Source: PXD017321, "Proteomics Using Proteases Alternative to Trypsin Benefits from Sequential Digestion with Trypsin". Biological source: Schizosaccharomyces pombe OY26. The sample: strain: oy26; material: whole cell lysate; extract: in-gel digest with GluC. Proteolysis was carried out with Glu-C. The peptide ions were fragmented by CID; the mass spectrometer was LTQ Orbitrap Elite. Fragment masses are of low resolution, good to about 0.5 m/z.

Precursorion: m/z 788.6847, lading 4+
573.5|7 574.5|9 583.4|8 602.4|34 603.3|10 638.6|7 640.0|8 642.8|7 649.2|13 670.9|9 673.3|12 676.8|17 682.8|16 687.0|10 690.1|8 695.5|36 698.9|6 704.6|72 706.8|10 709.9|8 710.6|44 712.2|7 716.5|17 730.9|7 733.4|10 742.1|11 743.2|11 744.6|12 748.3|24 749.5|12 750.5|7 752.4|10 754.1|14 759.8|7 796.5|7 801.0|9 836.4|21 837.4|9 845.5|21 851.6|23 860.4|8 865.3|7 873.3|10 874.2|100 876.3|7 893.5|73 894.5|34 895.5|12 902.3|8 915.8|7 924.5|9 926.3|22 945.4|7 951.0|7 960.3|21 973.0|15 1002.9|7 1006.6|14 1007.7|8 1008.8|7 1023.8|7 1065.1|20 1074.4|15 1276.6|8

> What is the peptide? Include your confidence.
TRYAKQQASLKLPLFPTTTIGSFPQTKE
Chance of being right: 99%

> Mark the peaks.
893.5	y8
894.5	y8 13C
602.4	y5
748.3	b6
836.4	y7
973.0	b17^2
1006.6	y9
603.3	y5 13C
837.4	y7 13C
574.5	b10^2
1007.7	y9 13C
638.6	b11^2

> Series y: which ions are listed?
y5, y7, y8 and y9.

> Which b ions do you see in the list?
b6, b10, b11 and b17.